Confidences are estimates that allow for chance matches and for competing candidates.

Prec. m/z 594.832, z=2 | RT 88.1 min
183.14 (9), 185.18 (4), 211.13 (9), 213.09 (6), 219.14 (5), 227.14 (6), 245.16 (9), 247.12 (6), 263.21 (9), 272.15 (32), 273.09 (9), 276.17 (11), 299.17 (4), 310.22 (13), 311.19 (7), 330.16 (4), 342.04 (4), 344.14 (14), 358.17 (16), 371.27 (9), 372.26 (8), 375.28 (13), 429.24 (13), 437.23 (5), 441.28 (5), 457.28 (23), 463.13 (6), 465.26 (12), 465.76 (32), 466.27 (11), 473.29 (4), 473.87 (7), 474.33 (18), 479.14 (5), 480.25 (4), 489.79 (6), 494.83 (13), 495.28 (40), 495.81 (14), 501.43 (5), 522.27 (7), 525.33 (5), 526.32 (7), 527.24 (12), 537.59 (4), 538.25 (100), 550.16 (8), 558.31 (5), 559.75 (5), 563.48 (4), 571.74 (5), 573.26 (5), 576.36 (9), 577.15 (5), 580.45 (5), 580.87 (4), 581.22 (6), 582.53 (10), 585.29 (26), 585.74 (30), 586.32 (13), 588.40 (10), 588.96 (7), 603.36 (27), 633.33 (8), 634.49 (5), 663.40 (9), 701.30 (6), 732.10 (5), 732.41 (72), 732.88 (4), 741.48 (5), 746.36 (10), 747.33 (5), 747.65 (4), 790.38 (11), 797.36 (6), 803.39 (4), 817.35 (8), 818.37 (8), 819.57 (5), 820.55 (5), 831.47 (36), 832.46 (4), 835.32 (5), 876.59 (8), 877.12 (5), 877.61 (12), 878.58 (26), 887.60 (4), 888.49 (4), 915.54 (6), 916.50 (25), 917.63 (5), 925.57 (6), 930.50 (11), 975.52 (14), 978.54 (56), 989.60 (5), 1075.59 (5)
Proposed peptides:
- LPFVEEVVTR [0.99]
Calculated mass: 1187.6550 Da | Bonds covered: 8 of 9 | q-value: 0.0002 | Species: Prymnesium parvum
Interpreted peaks: y2 (276.17), y3 (375.28), y4 (474.33), y5 (603.36), y6 (732.41), y7 (831.47), y8 (978.54), y8²⁺ (489.79), y9 (1075.59), y9²⁺ (538.25), b2 (211.13), b3 (358.17), b4 (457.28), a2 (183.14), a3 (330.16), a4 (429.24), a5 (558.31), precursor-H2O²⁺ (585.74), y7+i (832.46)

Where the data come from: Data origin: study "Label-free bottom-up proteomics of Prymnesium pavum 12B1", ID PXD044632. The sample under study is from Prymnesium parvum. Recorded for this sample: strain: 12B1; material: lyophilized cell pellet; extract: tryptic peptides (urea/SDS lysate). The proteins had been digested by trypsin. Note that the data were acquired on Orbitrap Fusion with CID fragmentation. The fragment scans are low resolution (about ±0.5 m/z).